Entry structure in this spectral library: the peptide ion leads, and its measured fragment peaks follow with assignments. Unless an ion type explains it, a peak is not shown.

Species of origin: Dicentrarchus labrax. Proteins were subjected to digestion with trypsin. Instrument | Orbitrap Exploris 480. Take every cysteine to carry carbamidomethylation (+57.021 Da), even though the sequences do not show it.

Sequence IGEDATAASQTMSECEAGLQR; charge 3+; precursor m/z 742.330
(133.0429 | 173) = Imm-C(cam)
(171.1130 | 165) = b2
(175.1190 | 330) = y1
(303.1771 | 209) = y2
(315.1670 | 472) = internal-ATAA
(473.2835 | 520) = y4
(544.3216 | 506) = y5
(673.3627 | 380) = y6
(729.3419 | 174) = b8
(815.3859 | 178) = y7-H2O
(833.4005 | 919) = y7
(944.4351 | 170) = b10
(962.4380 | 343) = y8
(1027.4708 | 195) = b11-H2O
(1049.4668 | 999) = y9
(1180.5081 | 290) = y10
Probability: 99%

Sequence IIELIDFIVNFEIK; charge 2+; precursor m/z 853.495
(120.0806 | 87) = Imm-F
(129.1020 | 97) = y1-H2O
(130.0863 | 44) = y1-NH3
(147.1126 | 85) = y1
(199.1802 | 999) = a2
(214.1178 | 26) = internal-VN
(215.1386 | 164) = internal-IE-CO
(227.1752 | 792) = b2
(229.1168 | 43) = internal-ID
(243.1336 | 312) = internal-IE
(260.1964 | 103) = y2
(262.1178 | 59) = internal-NF
(263.0999 | 38) = internal-DF
(277.1177 | 28) = internal-FE
(338.2073 | 55) = b3-H2O
(342.2016 | 34) = internal-LID
(356.2175 | 998) = b3
(361.1853 | 27) = internal-VNF
(371.2294 | 59) = y3-H2O
(376.1858 | 146) = internal-IDF
(389.2398 | 70) = y3
(391.1595 | 76) = internal-NFE
(441.3075 | 91) = a4
(469.3013 | 315) = b4
(471.2459 | 63) = internal-ELID
(475.2542 | 53) = internal-DFIV
(489.2689 | 77) = internal-LIDF
(504.2480 | 32) = internal-NFEI
(536.3065 | 127) = y4
(633.3220 | 54) = y5-NH3
(650.3500 | 270) = y5
(749.4197 | 339) = y6
(844.4841 | 37) = b7
(862.5047 | 197) = y7
(1009.5701 | 269) = y8
(1107.5752 | 31) = y9-NH3
(1124.5970 | 645) = y9
(1237.6829 | 368) = y10
(1350.7659 | 180) = y11
(1461.8035 | 43) = y12-H2O
(1462.7776 | 44) = y12-NH3
(1479.8074 | 241) = y12
Probability: 99%